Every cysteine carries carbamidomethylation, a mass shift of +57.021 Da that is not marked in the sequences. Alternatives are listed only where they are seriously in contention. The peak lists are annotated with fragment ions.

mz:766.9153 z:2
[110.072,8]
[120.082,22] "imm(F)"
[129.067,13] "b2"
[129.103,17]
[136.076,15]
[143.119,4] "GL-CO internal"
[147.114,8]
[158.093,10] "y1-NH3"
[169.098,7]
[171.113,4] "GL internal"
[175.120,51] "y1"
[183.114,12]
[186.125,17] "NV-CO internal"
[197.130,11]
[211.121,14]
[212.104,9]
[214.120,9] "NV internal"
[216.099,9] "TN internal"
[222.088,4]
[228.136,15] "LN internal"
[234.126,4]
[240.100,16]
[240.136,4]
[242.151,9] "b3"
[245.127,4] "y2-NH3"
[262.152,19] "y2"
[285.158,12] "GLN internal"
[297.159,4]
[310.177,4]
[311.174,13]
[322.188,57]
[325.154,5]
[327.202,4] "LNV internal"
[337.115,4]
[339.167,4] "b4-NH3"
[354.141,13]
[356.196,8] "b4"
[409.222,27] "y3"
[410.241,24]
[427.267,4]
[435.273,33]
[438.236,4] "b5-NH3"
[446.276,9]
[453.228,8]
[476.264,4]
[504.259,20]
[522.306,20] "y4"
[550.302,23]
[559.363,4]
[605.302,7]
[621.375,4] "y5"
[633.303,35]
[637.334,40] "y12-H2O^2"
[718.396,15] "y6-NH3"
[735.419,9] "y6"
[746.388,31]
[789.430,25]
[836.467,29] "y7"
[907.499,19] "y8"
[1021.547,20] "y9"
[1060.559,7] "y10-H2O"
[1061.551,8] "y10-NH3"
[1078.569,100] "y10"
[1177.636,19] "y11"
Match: AGLNVGNATNVIFSR
Conf.: 0.99
Other possibilities: -
Theoretical neutral mass: 1531.8107 Da
Mass error: +3.5 ppm
Matched intensity: 54%
Cleavages seen: 13 of 14
Taxon: Homo sapiens

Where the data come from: Source species: Homo sapiens. Fragmentation was done with HCD.